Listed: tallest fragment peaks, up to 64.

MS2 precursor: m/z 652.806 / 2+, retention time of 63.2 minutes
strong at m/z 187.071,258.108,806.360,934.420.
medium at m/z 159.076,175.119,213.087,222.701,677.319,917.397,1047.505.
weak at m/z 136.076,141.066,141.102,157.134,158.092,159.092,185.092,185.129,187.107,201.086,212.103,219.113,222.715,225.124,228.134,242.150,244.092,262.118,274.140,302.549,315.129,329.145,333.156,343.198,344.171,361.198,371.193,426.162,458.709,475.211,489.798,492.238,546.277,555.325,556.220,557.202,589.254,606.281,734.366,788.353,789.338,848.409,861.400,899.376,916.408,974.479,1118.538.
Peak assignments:
157.134,int(AI-CO)
158.092,y1-NH3
159.076,a2
159.092,imm(W)
175.119,y1
185.129,int(AI)
187.071,b2
201.086,int(EA)
242.150,int(IQ)
258.108,b3
315.129,int(EAN)
329.145,int(QEA)
343.198,a4
344.171,y2-NH3
361.198,y2
371.193,b4
458.709,y7-H2O(2+)
475.211,y3-NH3
492.238,y3
589.254,y4-NH3
606.281,y4
677.319,y5
788.353,y6-H2O
789.338,y6-NH3
806.360,y6
916.408,y7-H2O
917.397,y7-NH3
934.420,y7
1047.505,y8
1118.538,y9
Sequences that fit: {"DAAIQEANMWR": "high"}
Modified residues: none
Chemical formula: C55H85N17O18S
Calculated monoisotopic mass: 1303.5979 Da
Matched intensity: 83%
Protein's organism: Cajanus cajan
Neutral mass: 1303.597 Da

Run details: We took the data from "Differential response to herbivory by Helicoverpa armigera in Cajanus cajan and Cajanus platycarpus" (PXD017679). Species sampled: Cajanus cajan. Recorded for this sample: material: leaf. The protease used was trypsin. These spectra were measured on Q Exactive HF.